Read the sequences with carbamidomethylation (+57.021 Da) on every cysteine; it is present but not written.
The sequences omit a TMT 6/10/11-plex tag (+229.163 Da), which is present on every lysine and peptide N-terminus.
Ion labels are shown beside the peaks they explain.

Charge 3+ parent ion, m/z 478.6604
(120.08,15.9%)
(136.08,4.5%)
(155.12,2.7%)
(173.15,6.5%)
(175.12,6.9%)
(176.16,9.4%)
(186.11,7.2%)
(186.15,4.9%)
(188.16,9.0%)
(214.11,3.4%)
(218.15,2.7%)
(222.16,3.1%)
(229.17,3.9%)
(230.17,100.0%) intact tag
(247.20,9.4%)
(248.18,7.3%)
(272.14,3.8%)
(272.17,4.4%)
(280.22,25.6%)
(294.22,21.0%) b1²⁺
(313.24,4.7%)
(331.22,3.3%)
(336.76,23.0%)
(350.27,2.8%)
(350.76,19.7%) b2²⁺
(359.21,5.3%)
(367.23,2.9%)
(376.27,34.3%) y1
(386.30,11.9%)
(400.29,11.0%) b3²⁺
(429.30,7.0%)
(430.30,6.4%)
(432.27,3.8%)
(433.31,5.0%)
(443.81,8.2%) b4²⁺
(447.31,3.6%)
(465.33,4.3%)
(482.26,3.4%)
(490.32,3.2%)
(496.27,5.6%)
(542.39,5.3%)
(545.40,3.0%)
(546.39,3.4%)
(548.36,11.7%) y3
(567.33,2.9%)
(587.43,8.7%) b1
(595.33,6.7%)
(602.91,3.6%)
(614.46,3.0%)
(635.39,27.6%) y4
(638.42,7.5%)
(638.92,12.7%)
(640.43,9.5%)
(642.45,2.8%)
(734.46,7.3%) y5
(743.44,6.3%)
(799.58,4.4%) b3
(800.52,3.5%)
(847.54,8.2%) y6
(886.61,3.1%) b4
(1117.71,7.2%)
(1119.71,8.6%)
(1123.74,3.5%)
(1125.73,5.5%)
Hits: {"KLVSATK": 0.95}
Share of listed intensity explained: 45%
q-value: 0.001
Precursor neutral mass: 1432.959 Da

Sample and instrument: The protein sample was treated with trypsin for digestion. Fragmentation: HCD; instrument: Q Exactive.